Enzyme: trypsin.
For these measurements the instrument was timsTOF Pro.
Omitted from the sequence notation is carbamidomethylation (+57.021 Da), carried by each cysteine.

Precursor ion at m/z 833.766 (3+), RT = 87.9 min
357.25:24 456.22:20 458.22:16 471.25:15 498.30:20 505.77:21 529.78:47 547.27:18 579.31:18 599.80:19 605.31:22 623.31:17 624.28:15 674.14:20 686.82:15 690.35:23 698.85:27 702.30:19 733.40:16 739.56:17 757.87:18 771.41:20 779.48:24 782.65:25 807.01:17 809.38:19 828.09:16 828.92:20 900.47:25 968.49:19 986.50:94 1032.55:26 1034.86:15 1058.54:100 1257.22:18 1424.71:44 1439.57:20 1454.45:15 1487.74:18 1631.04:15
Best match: RLEVSWQSPATWPDIDNFPLK (90%)
Mods: none; Elemental formula: C116H171N29O33; Theoretical neutral mass: 2498.2594 Da; Backbone bonds with an ion: 5 of 20; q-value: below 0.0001; Source protein: Ciliary neurotrophic factor receptor subunit alpha (cntfr, A0A8D0AGX3); Residues: 220-240; Precursor neutral mass: 2498.276 Da
Labelled peaks:
ion	m/z
y3	357.25
int. PATW	456.22
b4	498.30
y9^2	529.78
int. PDIDNF	702.30
b6	771.41
parent-NH3^3	828.09
b8-H2O	968.49
b8	986.50
y9	1058.54